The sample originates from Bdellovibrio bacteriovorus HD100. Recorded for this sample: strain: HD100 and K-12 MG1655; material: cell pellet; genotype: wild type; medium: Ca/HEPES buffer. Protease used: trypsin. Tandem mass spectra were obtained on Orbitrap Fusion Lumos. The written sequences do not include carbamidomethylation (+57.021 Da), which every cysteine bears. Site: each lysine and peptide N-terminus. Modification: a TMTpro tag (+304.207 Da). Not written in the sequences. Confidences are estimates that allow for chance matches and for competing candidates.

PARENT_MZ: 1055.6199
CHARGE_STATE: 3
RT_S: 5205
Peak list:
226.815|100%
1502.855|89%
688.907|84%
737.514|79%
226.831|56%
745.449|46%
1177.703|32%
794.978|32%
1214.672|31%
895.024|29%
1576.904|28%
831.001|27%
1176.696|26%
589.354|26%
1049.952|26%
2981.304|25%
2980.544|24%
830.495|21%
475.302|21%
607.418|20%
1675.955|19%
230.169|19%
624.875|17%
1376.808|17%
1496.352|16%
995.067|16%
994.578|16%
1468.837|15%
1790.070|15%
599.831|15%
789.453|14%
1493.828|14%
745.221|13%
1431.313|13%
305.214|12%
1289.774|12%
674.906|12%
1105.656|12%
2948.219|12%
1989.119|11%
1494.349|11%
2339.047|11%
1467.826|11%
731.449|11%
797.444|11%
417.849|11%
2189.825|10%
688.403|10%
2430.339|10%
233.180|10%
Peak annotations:
m/z 607.418: y2 +KR
m/z 1105.656: y6
m/z 1176.696: y7 +A
m/z 1289.774: y8 +I
m/z 1576.904: y11 +AES
m/z 1675.955: y12 +V
m/z 994.578: y15^2 +AQL
m/z 1214.672: y19^2
m/z 737.514: b1 +K
m/z 475.302: b3^2 +PD
m/z 1177.703: b5 +LD
m/z 589.354: b5^2
m/z 624.875: b6^2 +A
m/z 1376.808: b7 +Q
m/z 688.907: b7^2
m/z 745.449: b8^2 +L
m/z 794.978: b9^2 +V
m/z 830.495: b10^2 +A
m/z 895.024: b11^2 +E
m/z 1989.119: b13 +SI
m/z 995.067: b13^2
m/z 1049.952: precursor-NH3^3
m/z 305.214: cleaved tag
m/z 831.001: b10^2+i
Best match: KPDLDAQLVAESIAQQLEKR (almost certain)
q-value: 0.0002; Organism: Bdellovibrio bacteriovorus; Neutral mass: 3163.838 Da